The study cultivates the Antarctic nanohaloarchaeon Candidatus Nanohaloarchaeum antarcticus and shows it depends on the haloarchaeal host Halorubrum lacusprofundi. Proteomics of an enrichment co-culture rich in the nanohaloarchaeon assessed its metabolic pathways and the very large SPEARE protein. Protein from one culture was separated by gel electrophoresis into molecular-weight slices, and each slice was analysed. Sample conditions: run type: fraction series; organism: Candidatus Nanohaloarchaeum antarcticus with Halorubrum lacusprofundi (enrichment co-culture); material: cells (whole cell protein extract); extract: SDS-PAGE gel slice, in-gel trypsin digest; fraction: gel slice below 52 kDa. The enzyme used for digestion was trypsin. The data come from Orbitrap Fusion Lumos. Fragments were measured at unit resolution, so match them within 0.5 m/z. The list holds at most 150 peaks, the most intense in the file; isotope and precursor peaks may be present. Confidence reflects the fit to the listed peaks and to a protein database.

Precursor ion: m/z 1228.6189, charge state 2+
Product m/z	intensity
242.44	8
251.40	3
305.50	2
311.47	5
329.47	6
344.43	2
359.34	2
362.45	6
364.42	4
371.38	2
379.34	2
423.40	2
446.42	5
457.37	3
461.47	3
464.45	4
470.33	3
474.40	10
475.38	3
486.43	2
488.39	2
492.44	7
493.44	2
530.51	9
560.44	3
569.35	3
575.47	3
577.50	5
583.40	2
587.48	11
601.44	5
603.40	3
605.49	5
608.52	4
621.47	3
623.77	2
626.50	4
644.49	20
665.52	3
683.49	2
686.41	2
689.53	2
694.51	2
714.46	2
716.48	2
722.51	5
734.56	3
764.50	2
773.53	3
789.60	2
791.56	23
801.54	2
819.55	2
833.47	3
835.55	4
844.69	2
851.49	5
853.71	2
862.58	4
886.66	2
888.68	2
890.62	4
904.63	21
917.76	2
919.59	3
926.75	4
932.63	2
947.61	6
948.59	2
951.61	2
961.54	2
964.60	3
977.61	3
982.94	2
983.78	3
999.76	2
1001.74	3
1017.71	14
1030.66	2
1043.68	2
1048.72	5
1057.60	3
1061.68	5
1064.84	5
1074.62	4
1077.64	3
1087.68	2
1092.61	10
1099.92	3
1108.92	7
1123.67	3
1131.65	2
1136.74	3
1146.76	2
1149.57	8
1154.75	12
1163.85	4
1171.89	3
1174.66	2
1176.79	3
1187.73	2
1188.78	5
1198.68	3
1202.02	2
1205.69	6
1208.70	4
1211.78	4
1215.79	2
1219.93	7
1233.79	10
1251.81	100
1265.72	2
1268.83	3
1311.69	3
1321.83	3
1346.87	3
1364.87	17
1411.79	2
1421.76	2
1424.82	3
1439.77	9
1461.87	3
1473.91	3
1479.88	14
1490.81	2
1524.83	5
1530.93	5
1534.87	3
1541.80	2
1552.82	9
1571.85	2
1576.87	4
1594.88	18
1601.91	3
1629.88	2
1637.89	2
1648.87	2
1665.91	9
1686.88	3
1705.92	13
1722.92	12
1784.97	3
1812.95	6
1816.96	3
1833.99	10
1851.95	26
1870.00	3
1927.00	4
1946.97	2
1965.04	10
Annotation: 362.45 -> y4, 530.51 -> y6 +PA, 644.49 -> y8 +GG, 791.56 -> y9 +F, 904.63 -> y10 +L, 1017.71 -> y11 +L, 1154.75 -> y12 +H, 1251.81 -> y13 +P, 1364.87 -> y14 +I, 1479.88 -> y15 +D, 1594.88 -> y16 +D, 1722.92 -> y17 +Q, 1851.95 -> y18 +E, 1965.04 -> y19 +I, 492.44 -> b4, 605.49 -> b5 +I, 734.56 -> b6 +E, 862.58 -> b7 +Q, 977.61 -> b8 +D, 1092.61 -> b9 +D, 1205.69 -> b10 +I, 1439.77 -> b12 +PH, 1552.82 -> b13 +L, 1665.91 -> b14 +L, 1812.95 -> b15 +F, 1870.00 -> b16 +G, 1927.00 -> b17 +G, 773.53 -> y9-H2O, 886.66 -> y10-H2O, 1136.74 -> y12-H2O, 1233.79 -> y13-H2O, 1346.87 -> y14-H2O, 1461.87 -> y15-H2O, 1576.87 -> y16-H2O, 1705.92 -> y17-NH3, 1833.99 -> y18-H2O, 474.40 -> b4-H2O, 716.48 -> b6-H2O, 1074.62 -> b9-H2O, 1187.73 -> b10-H2O, 1421.76 -> b12-H2O, 1534.87 -> b13-H2O, 1648.87 -> b14-NH3, 464.45 -> a4, 577.50 -> a5, 1411.79 -> a12, 587.48 -> y7 or b5-H2O, 493.44 -> b4 M+1
Top hit: LQSYIEQDDIPHLLFGGPAGTGK 90%
Precursor neutral mass: 2455.223 Da
Order taken from the database: L1-Y4, P18-A19, G20-K23